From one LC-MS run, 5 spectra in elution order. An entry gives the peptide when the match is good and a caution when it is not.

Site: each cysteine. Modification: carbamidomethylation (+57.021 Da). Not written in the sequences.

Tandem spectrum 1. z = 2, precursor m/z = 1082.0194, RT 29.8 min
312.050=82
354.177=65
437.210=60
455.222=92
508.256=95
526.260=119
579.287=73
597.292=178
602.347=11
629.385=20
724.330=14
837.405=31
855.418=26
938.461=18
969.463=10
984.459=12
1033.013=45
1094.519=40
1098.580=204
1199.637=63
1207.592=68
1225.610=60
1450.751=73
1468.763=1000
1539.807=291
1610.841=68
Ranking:
1. AAS[+79.9663]AATAAPTATPAAQESGTIPK, probability 85%
Theoretical neutral mass: 2162.0256 Da; Bond coverage: 6 of 22; Source protein: Alkyldihydroxyacetonephosphate synthase, peroxisomal (AGPS, O00116); Residues: 63-85; Taxon: Homo sapiens; Measured neutral mass: 2162.024 Da
Marked peaks:
312.050=82 (none)
354.177=65 (b5-H3PO4)
437.210=60 (none)
455.222=92 (b6-H3PO4)
508.256=95 (none)
526.260=119 (b7-H3PO4)
579.287=73 (none)
597.292=178 (b8-H3PO4)
602.347=11 (y6)
629.385=20 (none)
724.330=14 (none)
837.405=31 (none)
855.418=26 (none)
938.461=18 (none)
969.463=10 (none)
984.459=12 (none)
1033.013=45 (none)
1094.519=40 (none)
1098.580=204 (y11)
1199.637=63 (y12)
1207.592=68 (none)
1225.610=60 (none)
1450.751=73 (y15-H2O)
1468.763=1000 (y15)
1539.807=291 (y16)
1610.841=68 (y17)

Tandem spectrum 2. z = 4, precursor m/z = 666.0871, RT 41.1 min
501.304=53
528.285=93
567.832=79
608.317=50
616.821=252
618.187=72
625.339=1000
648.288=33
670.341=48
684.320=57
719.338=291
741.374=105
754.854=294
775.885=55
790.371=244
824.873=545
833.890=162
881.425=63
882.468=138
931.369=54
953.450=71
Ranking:
1. GSQHS[+79.9663]PTRPPVAAAAASLGSLPGPGAAR, probability 65%
2. GS[+79.9663]QHSPTRPPVAAAAASLGSLPGPGAAR, probability 15%
3. GSQHSPT[+79.9663]RPPVAAAAASLGSLPGPGAAR, probability 5%
Too few site-determining ions to place the modification firmly.
Source protein: Glucocorticoid-induced transcript 1 protein (GLCCI1, Q86VQ1); Residues: 75-102; Taxon: Homo sapiens; Measured neutral mass: 2660.319 Da
Marked peaks, taking the likeliest candidate:
501.304=53 (none)
528.285=93 (y6)
567.832=79 (none)
608.317=50 (y7-NH3)
616.821=252 (none)
618.187=72 (none)
625.339=1000 (y7)
648.288=33 (b12++)
670.341=48 (b14-H3PO4++)
684.320=57 (none)
719.338=291 (b14++)
741.374=105 (b16-H3PO4++)
754.854=294 (b15++)
775.885=55 (none)
790.371=244 (b16++)
824.873=545 (b17-H2O++)
833.890=162 (b17++)
881.425=63 (b18-H2O++)
882.468=138 (y10)
931.369=54 (b8)
953.450=71 (b20-H2O++)

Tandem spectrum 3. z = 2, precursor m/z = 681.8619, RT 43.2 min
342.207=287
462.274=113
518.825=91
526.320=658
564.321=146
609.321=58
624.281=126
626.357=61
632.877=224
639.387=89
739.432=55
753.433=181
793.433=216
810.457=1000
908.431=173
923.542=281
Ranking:
1. LDLLGNLPGS[+79.9663]KR, probability 99%
Theoretical neutral mass: 1361.7068 Da; Bond coverage: 4 of 11; Source protein: Proliferation marker protein Ki-67 (MKI67, P46013); Taxon: Homo sapiens; Measured neutral mass: 1361.709 Da
Marked peaks:
342.207=287 (b3)
462.274=113 (y9-H3PO4++)
518.825=91 (y10-H3PO4++)
526.320=658 (y5-H3PO4)
564.321=146 (none)
609.321=58 (b6-NH3)
624.281=126 (y5)
626.357=61 (b6)
632.877=224 (p-H3PO4++)
639.387=89 (y6-H3PO4)
739.432=55 (b7)
753.433=181 (y7-H3PO4)
793.433=216 (none)
810.457=1000 (y8-H3PO4)
908.431=173 (y8)
923.542=281 (y9-H3PO4)

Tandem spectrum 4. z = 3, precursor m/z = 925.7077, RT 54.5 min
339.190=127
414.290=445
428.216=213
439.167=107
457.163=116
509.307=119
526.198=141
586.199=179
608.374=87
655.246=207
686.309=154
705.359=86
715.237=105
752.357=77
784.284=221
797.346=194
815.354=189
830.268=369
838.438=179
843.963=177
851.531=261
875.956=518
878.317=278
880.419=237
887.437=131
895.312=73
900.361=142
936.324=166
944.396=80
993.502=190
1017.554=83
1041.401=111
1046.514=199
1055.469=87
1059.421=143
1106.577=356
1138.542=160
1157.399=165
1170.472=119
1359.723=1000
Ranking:
1. GSLVGLVDYPDDEEEDEEEESS[+79.9663]PR, probability 85%
Theoretical neutral mass: 2774.0968 Da; Bond coverage: 8 of 23; Source protein: Serine/threonine-protein phosphatase 4 regulatory subunit 3B (PPP4R3B, Q5MIZ7); Residues: 819-842; Taxon: Homo sapiens; Measured neutral mass: 2774.101 Da
Marked peaks:
339.190=127 (none)
414.290=445 (none)
428.216=213 (y4-H3PO4)
439.167=107 (y3)
457.163=116 (y7++)
509.307=119 (b6-H2O)
526.198=141 (y4)
586.199=179 (PDDEE internal)
608.374=87 (b7-H2O)
655.246=207 (y5)
686.309=154 (y6-H3PO4)
705.359=86 (none)
715.237=105 (PDDEEE internal)
752.357=77 (none)
784.284=221 (y6)
797.346=194 (none)
815.354=189 (y7-H3PO4)
830.268=369 (y13++)
838.438=179 (none)
843.963=177 (none)
851.531=261 (none)
875.956=518 (none)
878.317=278 (none)
880.419=237 (none)
887.437=131 (none)
895.312=73 (y7-H2O)
900.361=142 (none)
936.324=166 (y15++)
944.396=80 (y8-H3PO4)
993.502=190 (none)
1017.554=83 (none)
1041.401=111 (none)
1046.514=199 (none)
1055.469=87 (none)
1059.421=143 (y9-H3PO4)
1106.577=356 (none)
1138.542=160 (none)
1157.399=165 (y9)
1170.472=119 (none)
1359.723=1000 (none)

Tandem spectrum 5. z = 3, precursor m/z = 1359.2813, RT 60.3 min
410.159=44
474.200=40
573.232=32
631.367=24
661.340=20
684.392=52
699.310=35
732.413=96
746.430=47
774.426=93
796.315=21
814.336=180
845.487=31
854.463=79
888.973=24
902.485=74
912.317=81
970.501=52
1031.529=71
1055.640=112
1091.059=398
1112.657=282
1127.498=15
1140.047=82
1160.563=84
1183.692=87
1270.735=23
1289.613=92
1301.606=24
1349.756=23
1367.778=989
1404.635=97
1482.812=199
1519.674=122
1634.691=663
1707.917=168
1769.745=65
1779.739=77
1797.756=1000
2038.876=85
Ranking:
1. RTFQQIQEEEDDDYPGSYS[+79.9663]PQDPSAGPLLTEELIK, probability 98%
Theoretical neutral mass: 4074.8259 Da; Bond coverage: 20 of 34; Source protein: Regulation of nuclear pre-mRNA domain-containing protein 1B (RPRD1B, Q9NQG5); Residues: 148-182; Taxon: Homo sapiens; Measured neutral mass: 4074.822 Da
Marked peaks:
410.159=44 (none)
474.200=40 (none)
573.232=32 (none)
631.367=24 (y5)
661.340=20 (b5)
684.392=52 (y13++)
699.310=35 (none)
732.413=96 (y6)
746.430=47 (a6)
774.426=93 (b6)
796.315=21 (none)
814.336=180 (none)
845.487=31 (none)
854.463=79 (y16++)
888.973=24 (y17-H3PO4++)
902.485=74 (b7)
912.317=81 (none)
970.501=52 (y18-H3PO4++)
1031.529=71 (b8)
1055.640=112 (y9)
1091.059=398 (y21-H3PO4++)
1112.657=282 (y10)
1127.498=15 (none)
1140.047=82 (y21++)
1160.563=84 (b9)
1183.692=87 (y11)
1270.735=23 (y12)
1289.613=92 (b10)
1301.606=24 (none)
1349.756=23 (y13-H2O)
1367.778=989 (y13)
1404.635=97 (b11)
1482.812=199 (y14)
1519.674=122 (b12)
1634.691=663 (b13)
1707.917=168 (y16)
1769.745=65 (none)
1779.739=77 (b14-H2O)
1797.756=1000 (b14)
2038.876=85 (b17)

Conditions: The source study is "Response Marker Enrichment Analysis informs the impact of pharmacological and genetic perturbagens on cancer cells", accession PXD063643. The sample analysed here came from Homo sapiens. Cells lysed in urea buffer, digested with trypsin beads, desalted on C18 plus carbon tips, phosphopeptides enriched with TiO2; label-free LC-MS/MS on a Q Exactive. The sample: strain: P31/FUJ; material: acute myeloid leukaemia cell line cells; health: acute myeloid leukaemia; extract: phosphopeptide enrichment (TiO2). Proteins were digested with trypsin. Note that the instrument was Q Exactive.